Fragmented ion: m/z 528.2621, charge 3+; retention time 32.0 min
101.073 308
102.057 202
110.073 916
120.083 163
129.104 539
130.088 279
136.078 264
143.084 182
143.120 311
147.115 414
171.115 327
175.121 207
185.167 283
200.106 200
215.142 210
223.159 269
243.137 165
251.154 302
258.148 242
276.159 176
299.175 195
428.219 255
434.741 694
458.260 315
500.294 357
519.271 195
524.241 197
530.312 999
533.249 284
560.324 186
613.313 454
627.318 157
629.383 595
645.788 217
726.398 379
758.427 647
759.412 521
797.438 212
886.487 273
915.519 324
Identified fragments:
110.073: immonium H
147.115: y1
251.154: b2
533.249: b9²⁺
130.088: y1-NH3
223.159: a2
258.148: y2-H2O
645.788: b11-NH3²⁺
524.241: b9-H2O²⁺
276.159: y2
120.083: immonium F
Putative peptide: HLAQFHDESIEEK
Confidence: 0.90
Not ruled out: none found
Mods: none
Calculated monoisotopic mass: 1581.7423 Da
Precursor error: +14.0 ppm
Bonds covered: 4 of 12
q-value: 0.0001
Protein: tRNA(Met) cytidine acetate ligase (tmcAL, A0AAW8RD51)
Residues: 187-199
Organism: Carnobacterium divergens
Neutral mass: 1581.764 Da
Residues whose order the peaks leave open: H1-L2, A3-S9, I10-E11

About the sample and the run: Recorded for this sample: material: bacterial cells; medium: meat simulation medium; time: exponential growth phase. The proteins underwent trypsin digestion. MS2 spectra: HCD, acquired on Q Exactive HF-X.